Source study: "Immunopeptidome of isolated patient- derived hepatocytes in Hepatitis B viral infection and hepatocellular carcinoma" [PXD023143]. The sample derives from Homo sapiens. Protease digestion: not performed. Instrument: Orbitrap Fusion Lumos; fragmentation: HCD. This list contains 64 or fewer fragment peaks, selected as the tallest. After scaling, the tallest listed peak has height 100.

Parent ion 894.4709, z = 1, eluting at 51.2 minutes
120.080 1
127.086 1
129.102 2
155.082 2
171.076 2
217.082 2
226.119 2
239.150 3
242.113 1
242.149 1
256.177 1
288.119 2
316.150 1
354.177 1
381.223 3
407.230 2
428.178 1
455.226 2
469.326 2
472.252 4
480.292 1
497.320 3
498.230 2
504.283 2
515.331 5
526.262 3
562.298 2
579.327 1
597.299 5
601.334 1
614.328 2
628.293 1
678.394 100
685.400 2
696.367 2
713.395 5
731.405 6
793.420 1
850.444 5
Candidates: {"TDVRAAVY": "very high"}
Error: +3.3 ppm; Bond coverage: 6 of 7; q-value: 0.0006; Residues whose order the peaks leave open: none
Annotated peaks:
217.082: b2
242.149: int(AAV)
256.177: int(VR)
316.150: b3
455.226: b4-NH3
472.252: b4
526.262: b5-NH3
562.298: y5-NH3
579.327: y5
597.299: b6-NH3
614.328: b6
678.394: y6
685.400: a7
696.367: b7-NH3
713.395: b7
793.420: y7